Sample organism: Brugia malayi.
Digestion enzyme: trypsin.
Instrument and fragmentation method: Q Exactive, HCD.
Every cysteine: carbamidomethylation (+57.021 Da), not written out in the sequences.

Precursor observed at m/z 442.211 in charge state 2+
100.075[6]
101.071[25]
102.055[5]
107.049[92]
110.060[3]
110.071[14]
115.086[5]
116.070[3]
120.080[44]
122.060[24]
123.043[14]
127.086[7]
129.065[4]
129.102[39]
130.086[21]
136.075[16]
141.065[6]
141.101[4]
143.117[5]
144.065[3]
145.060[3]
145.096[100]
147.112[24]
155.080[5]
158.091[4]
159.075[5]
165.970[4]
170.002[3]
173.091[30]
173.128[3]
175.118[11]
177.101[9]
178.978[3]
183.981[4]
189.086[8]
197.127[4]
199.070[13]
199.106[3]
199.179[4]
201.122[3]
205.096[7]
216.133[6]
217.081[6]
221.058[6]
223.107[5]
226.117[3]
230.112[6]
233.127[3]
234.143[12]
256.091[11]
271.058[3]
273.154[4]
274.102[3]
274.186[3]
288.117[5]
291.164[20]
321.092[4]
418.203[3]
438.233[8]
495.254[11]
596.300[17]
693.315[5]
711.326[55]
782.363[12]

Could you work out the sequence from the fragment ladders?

Neutral mass 882.407 Da (precursor m/z 442.211, 2+).

y ions, from the C-terminus, starting at water plus a proton (19.018):
y1 147.112: +128.094 = K
y2 234.143: +87.031 = S
y3 291.164: +57.021 = G
y4 438.233: +147.069 = F
y5 495.254: +57.021 = G
y6 596.300: +101.046 = T
y7 711.326: +115.026 = D
y8 782.363: +71.037 = A
Whole peptide (MH+) minus the last y ion: 101.05 = T

b ions in order from the N-terminus, measured from a proton (1.007):
b2 173.091: +172.084 = perhaps A + T (order unknown)
b3 288.117: +115.026 = D

Result: TADTGFGSK, 882.408 Da (calculated).

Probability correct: 99%
Interpreted peaks: 147.112 y1 | 234.143 y2 | 291.164 y3 | 438.233 y4 | 495.254 y5 | 596.300 y6 | 711.326 y7 | 782.363 y8 | 173.091 b2 | 288.117 b3 | 129.102 y1-H2O | 130.086 y1-NH3 | 216.133 y2-H2O | 273.154 y3-H2O | 693.315 y7-H2O | 155.080 b2-H2O | 145.096 a2 | 141.065 int TG-H2O | 145.060 int GS | 159.075 int TG | 177.101 int GF-CO | 189.086 int DT-CO | 199.070 int DT-H2O | 205.096 int GF | 217.081 int DT | 256.091 int DTG-H2O | 274.102 int DTG | 120.080 F immonium